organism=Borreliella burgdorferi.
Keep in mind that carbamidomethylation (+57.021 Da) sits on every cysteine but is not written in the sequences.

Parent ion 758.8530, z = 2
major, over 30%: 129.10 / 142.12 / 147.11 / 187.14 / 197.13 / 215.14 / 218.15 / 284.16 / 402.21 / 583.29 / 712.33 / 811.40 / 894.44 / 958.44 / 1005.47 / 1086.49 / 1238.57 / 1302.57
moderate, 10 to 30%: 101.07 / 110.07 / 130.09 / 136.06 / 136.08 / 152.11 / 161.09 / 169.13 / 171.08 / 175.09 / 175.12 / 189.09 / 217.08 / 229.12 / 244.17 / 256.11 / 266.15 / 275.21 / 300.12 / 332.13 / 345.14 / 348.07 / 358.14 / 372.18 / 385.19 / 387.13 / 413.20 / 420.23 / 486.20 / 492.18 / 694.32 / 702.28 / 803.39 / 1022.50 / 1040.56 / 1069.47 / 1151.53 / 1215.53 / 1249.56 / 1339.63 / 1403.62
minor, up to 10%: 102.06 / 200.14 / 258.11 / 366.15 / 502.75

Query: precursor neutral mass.
The m/z less the proton mass (1.00728), all multiplied by 2, is 1515.691 Da.

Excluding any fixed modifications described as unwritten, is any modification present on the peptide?
Yes. Modification entry: oxidation on M6 and oxidation on W10.

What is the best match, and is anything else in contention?
LTSEQM[Oxidation]VEYW[Oxidation]AK (0.99)

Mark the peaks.
101.07 (Q immonium) | 102.06 (E immonium) | 129.10 (y1-18) | 130.09 (y1-17) | 136.08 (Y immonium) | 147.11 (y1) | 161.09 (int. TS-28) | 171.08 (int. TS-18) | 187.14 (a2) | 189.09 (int. TS) | 197.13 (b2-18) | 200.14 (y2-18) | 215.14 (b2) | 217.08 (int. SE) | 218.15 (y2) | 229.12 (int. VE) | 258.11 (int. EQ) | 284.16 (b3-18) | 345.14 (int. SEQ) | 366.15 (int. YW[Oxidation]) | 402.21 (y3-18) | 413.20 (b4-18) | 420.23 (y3) | 492.18 (int. SEQM[Oxidation]) | 583.29 (y4) | 694.32 (y5-18) | 712.33 (y5) | 811.40 (y6) | 894.44 (y7-64) | 958.44 (y7) | 1022.50 (y8-64) | 1069.47 (y8-17) | 1086.49 (y8) | 1151.53 (y9-64) | 1215.53 (y9) | 1238.57 (y10-64) | 1302.57 (y10) | 1339.63 (y11-64) | 1403.62 (y11)

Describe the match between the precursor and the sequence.
The theoretical m/z is 758.8530, which gives an error of -0.1 ppm.

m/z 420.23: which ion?
Peak m/z 420.23 -> y3: the last 3 residues (WAK), charge 1+.